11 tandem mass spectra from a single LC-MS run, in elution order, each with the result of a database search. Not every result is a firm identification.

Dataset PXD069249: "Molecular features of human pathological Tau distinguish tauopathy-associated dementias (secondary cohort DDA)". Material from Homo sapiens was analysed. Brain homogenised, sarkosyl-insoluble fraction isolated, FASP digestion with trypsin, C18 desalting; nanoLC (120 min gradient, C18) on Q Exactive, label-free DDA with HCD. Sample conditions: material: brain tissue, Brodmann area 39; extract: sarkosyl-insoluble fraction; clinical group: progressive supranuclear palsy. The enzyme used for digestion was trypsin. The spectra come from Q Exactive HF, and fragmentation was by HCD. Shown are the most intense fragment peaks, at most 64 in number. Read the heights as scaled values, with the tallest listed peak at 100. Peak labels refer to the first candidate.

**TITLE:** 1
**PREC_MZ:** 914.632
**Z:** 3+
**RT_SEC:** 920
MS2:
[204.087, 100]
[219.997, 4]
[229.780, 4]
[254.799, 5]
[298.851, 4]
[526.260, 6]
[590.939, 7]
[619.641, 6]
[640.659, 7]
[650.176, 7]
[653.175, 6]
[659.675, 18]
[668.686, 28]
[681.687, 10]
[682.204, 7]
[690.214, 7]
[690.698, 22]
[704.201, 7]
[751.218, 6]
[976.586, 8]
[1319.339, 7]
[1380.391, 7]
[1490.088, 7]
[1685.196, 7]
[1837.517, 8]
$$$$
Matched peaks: -
Proposed sequence: unknown

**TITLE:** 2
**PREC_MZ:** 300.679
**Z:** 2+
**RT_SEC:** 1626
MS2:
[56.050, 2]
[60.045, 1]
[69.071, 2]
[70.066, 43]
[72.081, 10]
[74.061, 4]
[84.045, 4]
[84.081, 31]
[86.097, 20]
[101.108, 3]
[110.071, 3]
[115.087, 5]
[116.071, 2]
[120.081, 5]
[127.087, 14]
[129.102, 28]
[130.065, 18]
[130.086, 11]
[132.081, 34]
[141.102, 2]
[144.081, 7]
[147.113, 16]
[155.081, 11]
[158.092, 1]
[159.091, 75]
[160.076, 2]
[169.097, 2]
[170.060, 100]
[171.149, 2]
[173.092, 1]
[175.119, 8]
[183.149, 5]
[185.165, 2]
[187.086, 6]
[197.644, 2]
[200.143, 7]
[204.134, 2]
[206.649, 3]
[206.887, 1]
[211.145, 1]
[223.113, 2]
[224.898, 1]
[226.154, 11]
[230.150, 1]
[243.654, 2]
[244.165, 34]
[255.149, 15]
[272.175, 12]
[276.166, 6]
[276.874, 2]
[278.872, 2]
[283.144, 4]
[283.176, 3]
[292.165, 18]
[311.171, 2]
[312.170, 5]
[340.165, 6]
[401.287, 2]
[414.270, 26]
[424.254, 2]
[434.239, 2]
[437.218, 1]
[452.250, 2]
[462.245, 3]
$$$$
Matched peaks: immonium P (70.07); immonium K-17 (84.08); immonium K (101.11); a2 (127.09); y1-18 (129.10); y1-17 (130.09); y1 (147.11); b2 (155.08); y2 (204.13); b3 (283.18); prec-17(2+) (292.17); b6-17 (437.22)
Proposed sequence: PGKGGGK
Estimated confidence: outside chance
Other contenders: KGGGGPK (outside chance)
The evidence is split between these peptides.

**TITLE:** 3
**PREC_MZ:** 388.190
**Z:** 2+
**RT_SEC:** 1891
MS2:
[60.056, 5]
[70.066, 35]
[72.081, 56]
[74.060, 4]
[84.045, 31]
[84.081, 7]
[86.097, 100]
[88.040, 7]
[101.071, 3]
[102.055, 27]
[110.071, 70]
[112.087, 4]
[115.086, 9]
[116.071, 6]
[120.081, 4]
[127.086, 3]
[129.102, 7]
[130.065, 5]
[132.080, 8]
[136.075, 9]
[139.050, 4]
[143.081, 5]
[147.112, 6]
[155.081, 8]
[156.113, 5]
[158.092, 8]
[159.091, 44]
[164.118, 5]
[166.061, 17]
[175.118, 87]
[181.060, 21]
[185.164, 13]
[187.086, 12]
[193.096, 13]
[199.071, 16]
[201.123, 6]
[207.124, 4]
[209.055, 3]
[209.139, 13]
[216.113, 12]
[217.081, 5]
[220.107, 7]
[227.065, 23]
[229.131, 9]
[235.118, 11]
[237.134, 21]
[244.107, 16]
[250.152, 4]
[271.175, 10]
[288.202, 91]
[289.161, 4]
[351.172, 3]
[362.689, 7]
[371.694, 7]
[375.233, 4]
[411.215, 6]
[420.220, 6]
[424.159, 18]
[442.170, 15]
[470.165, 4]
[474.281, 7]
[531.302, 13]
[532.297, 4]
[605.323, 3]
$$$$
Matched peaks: -
Proposed sequence: unknown

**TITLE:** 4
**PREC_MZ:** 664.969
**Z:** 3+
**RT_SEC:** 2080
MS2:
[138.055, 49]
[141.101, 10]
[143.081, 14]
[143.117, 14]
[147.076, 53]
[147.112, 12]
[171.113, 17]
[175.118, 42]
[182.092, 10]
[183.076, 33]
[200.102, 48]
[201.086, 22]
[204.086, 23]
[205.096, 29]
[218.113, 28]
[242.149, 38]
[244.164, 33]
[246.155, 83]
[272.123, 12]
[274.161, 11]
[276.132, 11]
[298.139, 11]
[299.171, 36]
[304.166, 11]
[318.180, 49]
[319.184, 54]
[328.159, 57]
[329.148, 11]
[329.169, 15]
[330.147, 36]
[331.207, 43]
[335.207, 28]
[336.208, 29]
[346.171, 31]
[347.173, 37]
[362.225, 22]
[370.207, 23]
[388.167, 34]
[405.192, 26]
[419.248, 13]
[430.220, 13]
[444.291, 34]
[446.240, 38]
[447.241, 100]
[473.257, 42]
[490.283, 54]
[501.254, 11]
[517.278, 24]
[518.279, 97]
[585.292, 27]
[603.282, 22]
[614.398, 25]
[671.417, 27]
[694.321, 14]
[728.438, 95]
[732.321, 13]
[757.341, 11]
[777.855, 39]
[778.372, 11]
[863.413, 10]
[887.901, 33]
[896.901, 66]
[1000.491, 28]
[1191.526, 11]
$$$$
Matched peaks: -
Proposed sequence: unassigned

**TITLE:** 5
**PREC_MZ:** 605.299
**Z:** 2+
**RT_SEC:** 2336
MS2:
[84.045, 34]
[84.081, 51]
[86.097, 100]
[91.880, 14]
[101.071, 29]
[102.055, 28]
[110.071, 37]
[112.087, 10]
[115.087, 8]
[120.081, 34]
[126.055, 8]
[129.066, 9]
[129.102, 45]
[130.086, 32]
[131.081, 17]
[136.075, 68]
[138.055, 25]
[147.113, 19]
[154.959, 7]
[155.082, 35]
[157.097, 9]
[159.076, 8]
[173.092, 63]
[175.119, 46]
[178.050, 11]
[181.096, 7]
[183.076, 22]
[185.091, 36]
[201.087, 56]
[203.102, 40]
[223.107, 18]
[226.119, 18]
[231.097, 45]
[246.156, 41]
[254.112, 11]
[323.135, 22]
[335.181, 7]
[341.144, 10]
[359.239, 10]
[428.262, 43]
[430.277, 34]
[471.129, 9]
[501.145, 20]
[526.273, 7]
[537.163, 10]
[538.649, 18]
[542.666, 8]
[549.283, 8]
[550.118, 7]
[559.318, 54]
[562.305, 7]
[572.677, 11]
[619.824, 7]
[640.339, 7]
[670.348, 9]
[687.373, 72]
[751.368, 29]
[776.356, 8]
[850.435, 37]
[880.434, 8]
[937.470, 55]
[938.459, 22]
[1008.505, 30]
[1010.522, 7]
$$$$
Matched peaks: -
Proposed sequence: unassigned
A peptide near this m/z would explain some peaks: EAASYQEALAR [z=2] - y1 (175.12); b2 (201.09); y2 (246.16); y3 (359.24); y4 (430.28); y5 (559.32); y6 (687.37); y8 (937.47); y9 (1008.51)

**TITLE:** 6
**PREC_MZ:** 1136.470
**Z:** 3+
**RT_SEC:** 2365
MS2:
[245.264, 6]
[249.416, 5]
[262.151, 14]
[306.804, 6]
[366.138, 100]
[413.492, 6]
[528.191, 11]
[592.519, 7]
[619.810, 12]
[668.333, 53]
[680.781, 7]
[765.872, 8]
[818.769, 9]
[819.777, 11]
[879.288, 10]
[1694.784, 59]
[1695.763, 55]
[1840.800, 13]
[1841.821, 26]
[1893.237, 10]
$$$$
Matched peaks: -
Proposed sequence: unassigned

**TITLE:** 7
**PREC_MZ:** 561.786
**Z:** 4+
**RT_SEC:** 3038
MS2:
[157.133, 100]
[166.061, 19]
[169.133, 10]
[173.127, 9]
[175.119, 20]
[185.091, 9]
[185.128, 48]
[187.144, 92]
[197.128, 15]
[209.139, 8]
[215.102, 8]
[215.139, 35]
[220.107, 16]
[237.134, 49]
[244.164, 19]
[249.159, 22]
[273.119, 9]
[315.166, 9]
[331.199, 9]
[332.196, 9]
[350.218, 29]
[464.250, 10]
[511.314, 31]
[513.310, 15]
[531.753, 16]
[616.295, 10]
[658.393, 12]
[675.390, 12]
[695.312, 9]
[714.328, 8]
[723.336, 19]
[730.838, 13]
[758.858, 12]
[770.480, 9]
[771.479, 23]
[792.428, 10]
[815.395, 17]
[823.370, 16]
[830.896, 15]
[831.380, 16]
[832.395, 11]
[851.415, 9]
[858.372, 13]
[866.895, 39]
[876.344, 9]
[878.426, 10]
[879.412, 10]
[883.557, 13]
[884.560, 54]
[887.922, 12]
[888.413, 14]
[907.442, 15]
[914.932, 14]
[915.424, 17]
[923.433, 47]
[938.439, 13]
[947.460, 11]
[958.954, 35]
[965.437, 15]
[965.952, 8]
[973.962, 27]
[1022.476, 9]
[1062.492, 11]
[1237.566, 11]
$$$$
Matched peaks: -
Proposed sequence: no reliable match

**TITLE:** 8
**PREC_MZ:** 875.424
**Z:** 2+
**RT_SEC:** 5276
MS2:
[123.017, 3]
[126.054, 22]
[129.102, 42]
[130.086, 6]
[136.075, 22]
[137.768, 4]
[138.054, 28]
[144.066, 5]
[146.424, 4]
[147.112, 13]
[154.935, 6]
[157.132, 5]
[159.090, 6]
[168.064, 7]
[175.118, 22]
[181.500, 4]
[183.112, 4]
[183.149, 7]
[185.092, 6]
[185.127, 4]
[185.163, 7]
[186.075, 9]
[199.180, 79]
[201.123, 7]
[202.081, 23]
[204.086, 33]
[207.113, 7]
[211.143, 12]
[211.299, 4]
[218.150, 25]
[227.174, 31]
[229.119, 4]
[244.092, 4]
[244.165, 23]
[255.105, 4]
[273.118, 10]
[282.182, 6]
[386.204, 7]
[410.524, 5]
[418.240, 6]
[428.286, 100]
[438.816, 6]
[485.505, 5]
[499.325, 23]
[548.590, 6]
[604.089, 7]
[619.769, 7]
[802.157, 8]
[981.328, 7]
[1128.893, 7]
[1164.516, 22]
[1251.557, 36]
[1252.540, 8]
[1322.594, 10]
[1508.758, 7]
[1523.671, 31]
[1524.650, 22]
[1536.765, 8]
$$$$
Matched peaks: -
Proposed sequence: unidentified

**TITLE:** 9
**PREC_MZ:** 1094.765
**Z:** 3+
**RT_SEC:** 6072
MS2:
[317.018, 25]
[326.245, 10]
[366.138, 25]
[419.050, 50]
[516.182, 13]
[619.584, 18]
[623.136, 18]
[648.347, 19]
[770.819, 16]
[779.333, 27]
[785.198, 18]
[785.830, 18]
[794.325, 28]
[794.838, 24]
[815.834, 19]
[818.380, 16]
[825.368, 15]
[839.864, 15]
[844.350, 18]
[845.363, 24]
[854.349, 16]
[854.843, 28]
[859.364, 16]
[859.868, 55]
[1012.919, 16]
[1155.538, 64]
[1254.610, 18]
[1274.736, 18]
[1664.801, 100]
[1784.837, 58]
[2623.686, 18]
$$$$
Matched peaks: -
Proposed sequence: no reliable match

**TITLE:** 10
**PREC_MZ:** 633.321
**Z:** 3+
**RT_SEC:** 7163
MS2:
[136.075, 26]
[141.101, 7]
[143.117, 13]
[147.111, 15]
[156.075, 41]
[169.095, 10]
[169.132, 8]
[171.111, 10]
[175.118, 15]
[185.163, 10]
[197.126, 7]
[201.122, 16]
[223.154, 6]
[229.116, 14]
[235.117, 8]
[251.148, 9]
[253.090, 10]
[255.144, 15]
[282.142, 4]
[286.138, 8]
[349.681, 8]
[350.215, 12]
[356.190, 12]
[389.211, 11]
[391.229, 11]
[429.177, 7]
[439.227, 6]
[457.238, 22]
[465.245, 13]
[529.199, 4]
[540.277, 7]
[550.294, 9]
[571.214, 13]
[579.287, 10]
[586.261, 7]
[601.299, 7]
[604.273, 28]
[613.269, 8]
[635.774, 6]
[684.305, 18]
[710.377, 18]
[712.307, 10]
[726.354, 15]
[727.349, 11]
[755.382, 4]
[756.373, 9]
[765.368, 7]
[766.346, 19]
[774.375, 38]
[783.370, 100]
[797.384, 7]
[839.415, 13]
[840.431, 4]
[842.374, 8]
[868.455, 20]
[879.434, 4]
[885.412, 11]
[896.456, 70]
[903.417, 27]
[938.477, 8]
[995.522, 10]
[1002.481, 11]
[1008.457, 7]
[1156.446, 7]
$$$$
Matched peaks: immonium Y (136.08); a2 (143.12); b2 (171.11); y1 (175.12); y7-17 (879.43); b8-18 (885.41); y7 (896.46); b8 (903.42); y8 (995.52); b9 (1002.48)
Proposed sequence: VAPFPFEDVYTGLC(pam)IR
Estimated confidence: uncertain
Other contenders: none

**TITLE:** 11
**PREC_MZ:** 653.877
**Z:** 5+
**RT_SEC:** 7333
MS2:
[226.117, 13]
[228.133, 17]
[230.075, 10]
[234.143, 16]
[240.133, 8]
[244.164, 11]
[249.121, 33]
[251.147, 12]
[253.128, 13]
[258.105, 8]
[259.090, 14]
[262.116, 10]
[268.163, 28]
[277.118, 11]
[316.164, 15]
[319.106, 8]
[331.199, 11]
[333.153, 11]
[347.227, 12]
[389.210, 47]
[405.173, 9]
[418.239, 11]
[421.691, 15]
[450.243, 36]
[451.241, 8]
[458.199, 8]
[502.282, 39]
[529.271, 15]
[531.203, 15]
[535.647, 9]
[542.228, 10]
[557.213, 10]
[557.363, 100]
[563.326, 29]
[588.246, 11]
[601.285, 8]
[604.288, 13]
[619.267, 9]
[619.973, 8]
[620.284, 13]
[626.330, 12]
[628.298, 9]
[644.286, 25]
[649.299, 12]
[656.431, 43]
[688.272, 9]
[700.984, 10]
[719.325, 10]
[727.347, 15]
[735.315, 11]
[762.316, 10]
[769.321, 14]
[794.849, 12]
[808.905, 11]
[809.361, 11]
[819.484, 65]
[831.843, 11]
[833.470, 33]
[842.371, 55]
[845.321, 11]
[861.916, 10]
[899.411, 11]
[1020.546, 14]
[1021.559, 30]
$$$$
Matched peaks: -
Proposed sequence: none found